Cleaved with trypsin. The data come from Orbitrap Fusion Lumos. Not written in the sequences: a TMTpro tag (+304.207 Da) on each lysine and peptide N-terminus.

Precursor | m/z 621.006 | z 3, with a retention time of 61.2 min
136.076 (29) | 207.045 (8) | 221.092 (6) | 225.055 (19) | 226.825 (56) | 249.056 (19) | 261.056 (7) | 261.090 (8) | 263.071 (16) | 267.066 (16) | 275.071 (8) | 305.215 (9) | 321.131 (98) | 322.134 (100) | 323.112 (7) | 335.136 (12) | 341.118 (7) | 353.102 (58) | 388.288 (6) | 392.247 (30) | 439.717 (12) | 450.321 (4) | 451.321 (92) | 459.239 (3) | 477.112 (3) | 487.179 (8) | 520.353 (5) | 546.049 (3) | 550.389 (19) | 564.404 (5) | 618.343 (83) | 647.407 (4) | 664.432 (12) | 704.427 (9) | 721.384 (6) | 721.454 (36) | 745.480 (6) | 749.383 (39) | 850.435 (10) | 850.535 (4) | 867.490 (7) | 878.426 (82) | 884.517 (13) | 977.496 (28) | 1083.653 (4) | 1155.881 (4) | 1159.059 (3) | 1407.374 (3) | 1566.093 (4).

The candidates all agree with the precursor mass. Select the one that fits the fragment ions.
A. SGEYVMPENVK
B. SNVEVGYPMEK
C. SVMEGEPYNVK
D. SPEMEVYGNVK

Final answer: D, SPEMEVYGNVK. The number of matched b and y ions is 4 for A, 2 for B, 4 for C and 10 for D.

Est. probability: 99%
Assigned peaks: y1 = 451.321, y2 = 550.389, y3 = 664.432, y4 = 721.454, y5 = 884.517, b1 = 392.247, b3 = 618.343, b4 = 749.383, b5 = 878.426, b6 = 977.496, y3-NH3 = 647.407, y4-NH3 = 704.427, y5-NH3 = 867.490, a4 = 721.384, a5 = 850.435, internal YG = 221.092, internal EM = 261.090, internal YGN = 335.136, imm(Y) = 136.076, cleaved tag = 305.215